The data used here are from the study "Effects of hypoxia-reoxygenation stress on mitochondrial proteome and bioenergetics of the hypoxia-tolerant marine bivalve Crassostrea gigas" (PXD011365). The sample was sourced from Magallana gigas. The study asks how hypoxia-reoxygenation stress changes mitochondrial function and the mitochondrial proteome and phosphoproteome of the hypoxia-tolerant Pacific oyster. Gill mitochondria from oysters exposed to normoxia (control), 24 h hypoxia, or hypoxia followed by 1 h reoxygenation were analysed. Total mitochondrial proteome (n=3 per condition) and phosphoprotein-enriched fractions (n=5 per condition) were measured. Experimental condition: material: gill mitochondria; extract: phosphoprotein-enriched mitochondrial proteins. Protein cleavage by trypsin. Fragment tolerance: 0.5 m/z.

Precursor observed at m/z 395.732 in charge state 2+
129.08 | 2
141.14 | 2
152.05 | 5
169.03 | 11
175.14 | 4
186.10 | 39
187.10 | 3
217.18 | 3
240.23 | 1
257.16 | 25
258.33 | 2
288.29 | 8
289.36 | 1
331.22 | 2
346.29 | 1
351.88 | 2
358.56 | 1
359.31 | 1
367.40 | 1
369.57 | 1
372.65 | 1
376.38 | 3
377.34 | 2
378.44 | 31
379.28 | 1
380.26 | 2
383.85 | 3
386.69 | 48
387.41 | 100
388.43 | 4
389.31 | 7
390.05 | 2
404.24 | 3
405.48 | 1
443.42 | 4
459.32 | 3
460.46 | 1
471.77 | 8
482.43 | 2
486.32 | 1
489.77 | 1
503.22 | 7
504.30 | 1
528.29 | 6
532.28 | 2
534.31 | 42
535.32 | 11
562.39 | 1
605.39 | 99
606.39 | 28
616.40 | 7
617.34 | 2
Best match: GQAFVIR (secure)
Molecular formula: C36H59N11O9 | Theoretical neutral mass: 789.4497 Da | Backbone bonds with an ion: 5 of 6 | Observed mass: 789.449 Da | Order not shown by the fragments: G1-Q2
Peak labels: y5 = 605.39; p-H2O 2+ = 386.69; y4 = 534.31; b2 = 186.10; y5 isotope = 606.39; b3 = 257.16; b2-NH3 = 169.03; y4 isotope = 535.32; y2 = 288.29; b5 = 503.22; b6 = 616.40; y1 = 175.14; b4 = 404.24; b6 isotope = 617.34; b5 isotope = 504.30